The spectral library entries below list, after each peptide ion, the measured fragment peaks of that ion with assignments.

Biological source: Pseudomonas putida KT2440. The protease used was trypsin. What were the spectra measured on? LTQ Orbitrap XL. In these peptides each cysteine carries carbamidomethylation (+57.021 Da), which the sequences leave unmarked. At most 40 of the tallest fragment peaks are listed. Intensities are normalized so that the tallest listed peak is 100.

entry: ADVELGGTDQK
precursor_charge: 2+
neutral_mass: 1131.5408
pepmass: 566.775
mz: [84.0812,86.0966,110.0711,120.0810,129.1021,147.1123,159.0757,173.0554,175.1178,187.0705,187.1433,201.1237,229.1171,244.0914,258.1431,275.1688,286.1386,288.1339,289.1375,307.1461,415.1819,548.2596,605.2855,718.3695,829.4084,847.4127]
ab: [11,24,19,4,44,16,4,4,9,24,11,9,35,4,23,16,35,4,14,4,18,4,100,73,4,36]
ann: ["imm. K-NH3","imm. L/I",null,null,"y1-H2O","y1","a2",null,null,"b2",null,"int. VE-CO","int. VE","int. DQ","a3","y2","b3",null,null,null,"b4","y5","y6","y7","y8-H2O","y8"]
Confidence: high, 99%